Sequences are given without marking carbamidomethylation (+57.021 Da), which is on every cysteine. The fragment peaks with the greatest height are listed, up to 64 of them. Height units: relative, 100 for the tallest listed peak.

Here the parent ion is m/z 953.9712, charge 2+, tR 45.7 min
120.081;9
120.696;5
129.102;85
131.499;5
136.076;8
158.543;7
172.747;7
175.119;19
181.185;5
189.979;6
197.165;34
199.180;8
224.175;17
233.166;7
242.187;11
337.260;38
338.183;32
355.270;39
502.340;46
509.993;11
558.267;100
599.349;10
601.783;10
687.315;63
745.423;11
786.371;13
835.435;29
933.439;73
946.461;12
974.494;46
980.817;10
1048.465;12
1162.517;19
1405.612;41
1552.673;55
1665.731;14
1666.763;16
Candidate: KLIFNENDFVEGYYR
Confidence: very high
Mods: none; Calculated monoisotopic mass: 1905.9261 Da; Precursor mass error: +0.9 ppm; Share of listed intensity explained: 71%; Order taken from the database: K1-L2, N5-E6, G12-Y13
Identified fragments:
120.081;9 (Imm-F)
120.696;5 (?)
129.102;85 (?)
131.499;5 (?)
136.076;8 (Imm-Y)
158.543;7 (?)
172.747;7 (?)
175.119;19 (y1+)
181.185;5 (?)
189.979;6 (?)
197.165;34 (?)
199.180;8 (?)
224.175;17 (b2-H2O+)
233.166;7 (?)
242.187;11 (b2+)
337.260;38 (b3-H2O+)
338.183;32 (y2+)
355.270;39 (b3+)
502.340;46 (b4+)
509.993;11 (?)
558.267;100 (y4+)
599.349;10 (b5-NH3+)
601.783;10 (?)
687.315;63 (y5+)
745.423;11 (b6+)
786.371;13 (y6+)
835.435;29 (?)
933.439;73 (y7+)
946.461;12 (?)
974.494;46 (b8+)
980.817;10 (?)
1048.465;12 (y8+)
1162.517;19 (y9+)
1405.612;41 (y11+)
1552.673;55 (y12+)
1665.731;14 (?)
1666.763;16 (?)

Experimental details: Sample from Homo sapiens. Fragmentation | HCD.